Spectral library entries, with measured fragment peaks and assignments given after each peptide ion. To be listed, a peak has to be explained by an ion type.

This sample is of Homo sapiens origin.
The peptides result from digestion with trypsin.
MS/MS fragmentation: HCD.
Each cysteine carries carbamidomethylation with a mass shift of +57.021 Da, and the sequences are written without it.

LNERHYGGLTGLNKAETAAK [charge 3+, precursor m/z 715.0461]
(129.102 56) <y1-H2O> | (130.086 32) <y1-NH3> | (136.076 13) <imm. Y> |
(147.113 66) <y1> | (200.139 20) <a2> | (218.150 58) <y2> |
(289.186 12) <y3> | (390.233 34) <y4> | (407.202 25) <b6++> |
(416.731 11) <y8++> | (435.715 26) <b7++> | (464.225 80) <b8++> |
(473.269 9) <y9++> | (501.785 36) <y10++> | (513.275 25) <b4> |
(520.767 82) <b9++> | (552.307 56) <y11++> | (562.284 45) <b10-H2O++> |
(571.289 39) <b10++> | (572.303 19) <y6-H2O> | (590.312 65) <y6> |
(590.794 41) <b11-H2O++> | (599.802 70) <b11++> | (650.336 36) <b5> |
(656.342 30) <b12++> | (709.045 53) <p-H2O+++> | (709.374 100) <p-NH3+++> |
(713.366 21) <b13++> | (718.405 43) <y7> | (777.403 17) <b14++> |
(785.408 12) <a6> | (812.934 20) <b15++> | (813.413 28) <b6> |
(832.448 67) <y8> | (877.457 39) <b16++> | (927.442 27) <b8> |
(945.526 22) <y9> | (954.493 9) <b18-H2O++> | (954.987 19) <b18-NH3++> |
(958.500 12) <y18++> | (963.496 39) <b18++> | (964.000 52) <b18++ M+1> |
(985.528 10) <y10-NH3> | (990.507 11) <b19-NH3++> | (998.999 54) <b19++> |
(1002.556 77) <y10> | (1012.531 12) <a9> | (1040.518 40) <b9> |
(1103.600 72) <y11> | (1141.574 9) <b10> | (1198.595 28) <b11> |
(1283.688 11) <a12> | (1311.678 11) <b12>
Estimated probability: 0.99